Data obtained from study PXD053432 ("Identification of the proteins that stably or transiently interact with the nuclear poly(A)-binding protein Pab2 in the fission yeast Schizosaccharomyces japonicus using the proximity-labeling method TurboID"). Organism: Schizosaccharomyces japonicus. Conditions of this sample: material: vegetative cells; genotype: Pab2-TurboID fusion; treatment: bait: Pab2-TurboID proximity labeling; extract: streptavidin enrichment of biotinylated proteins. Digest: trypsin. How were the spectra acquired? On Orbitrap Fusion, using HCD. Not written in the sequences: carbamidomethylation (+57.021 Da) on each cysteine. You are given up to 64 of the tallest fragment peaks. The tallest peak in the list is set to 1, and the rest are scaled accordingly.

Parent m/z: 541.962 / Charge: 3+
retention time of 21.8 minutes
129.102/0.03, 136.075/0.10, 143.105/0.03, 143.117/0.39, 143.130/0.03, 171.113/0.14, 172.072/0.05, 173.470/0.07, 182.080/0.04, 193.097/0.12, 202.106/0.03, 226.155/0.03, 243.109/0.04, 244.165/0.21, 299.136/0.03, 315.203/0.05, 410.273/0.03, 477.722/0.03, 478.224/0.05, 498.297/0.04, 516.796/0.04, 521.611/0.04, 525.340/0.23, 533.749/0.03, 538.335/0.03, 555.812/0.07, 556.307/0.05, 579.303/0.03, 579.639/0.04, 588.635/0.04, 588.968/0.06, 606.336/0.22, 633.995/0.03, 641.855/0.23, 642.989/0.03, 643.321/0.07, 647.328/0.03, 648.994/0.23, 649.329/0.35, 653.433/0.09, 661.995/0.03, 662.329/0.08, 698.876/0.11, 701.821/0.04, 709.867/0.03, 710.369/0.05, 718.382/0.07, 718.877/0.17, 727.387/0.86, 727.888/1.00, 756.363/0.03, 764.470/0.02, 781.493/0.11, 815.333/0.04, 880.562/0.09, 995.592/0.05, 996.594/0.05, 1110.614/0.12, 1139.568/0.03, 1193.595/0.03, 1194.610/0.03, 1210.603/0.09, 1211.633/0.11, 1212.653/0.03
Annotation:
y2 +PK 244.165
y3 +A 315.203
y5 +PL 525.340
y6 +K 653.433
y7 +Q 781.493
y8 +V 880.562
y9 +D 995.592
y9^2 498.297
y10 +D 1110.614
y10^2 555.812
y11^2 +T 606.336
y12^2 +A 641.855
y13^2 +N 698.876
y14^2 +G 727.387
b2 +AV 171.113
y1-H2O 129.102
y2-H2O 226.155
y7-NH3 764.470
y14-H2O^2 718.382
y14-NH3^2 718.877
a2 143.117
internal-GN 172.072
internal-GNA 243.109
y14^2 M+1 727.888
y9 M+1 996.594
Likeliest peptide: AVGNATDDVQKPLAPK (prob. 99%)
Elemental formula: C70H118N20O24 | Share of listed intensity explained: 66% | From protein: RNA-binding protein (slr1, B6JXA2) | Protein's organism: Schizosaccharomyces japonicus | Measured neutral mass: 1622.864 Da | Order taken from the database: A1-V2, P12-L13, P15-K16